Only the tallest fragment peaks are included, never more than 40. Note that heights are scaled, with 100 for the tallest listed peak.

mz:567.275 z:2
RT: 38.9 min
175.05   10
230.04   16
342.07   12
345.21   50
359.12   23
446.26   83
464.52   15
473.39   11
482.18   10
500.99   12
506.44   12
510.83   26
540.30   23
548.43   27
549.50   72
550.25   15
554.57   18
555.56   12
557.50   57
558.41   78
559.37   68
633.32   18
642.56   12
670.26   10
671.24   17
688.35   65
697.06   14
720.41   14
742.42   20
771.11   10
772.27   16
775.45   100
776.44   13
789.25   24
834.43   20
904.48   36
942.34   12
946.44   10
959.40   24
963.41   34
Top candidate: DNESEITGIR
Confidence in the match: 0.99
Modifications: none
Calculated mass: 1132.5360 Da
Backbone bonds with an ion: 7 of 9
Observed mass: 1132.535 Da
Order not fixed by the main ion series: D1-N2, G8-I9
Peak assignments: 175.05: y1 +R; 345.21: y3 +GI; 446.26: y4 +T; 559.37: y5 +I; 688.35: y6 +E; 775.45: y7 +S; 904.48: y8 +E; 230.04: b2 +DN; 359.12: b3 +E; 789.25: b7; 959.40: b9 +GI; 342.07: b3-NH3; 670.26: b6-H2O; 671.24: b6-NH3; 772.27: b7-NH3; 942.34: b9-NH3; 558.41: parent-H2O++; 776.44: y7 M+1

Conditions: Digestion protease: trypsin. Run on LTQ Orbitrap Velos, fragmented with CID. Low-resolution MS/MS; allow 0.5 m/z on fragment masses.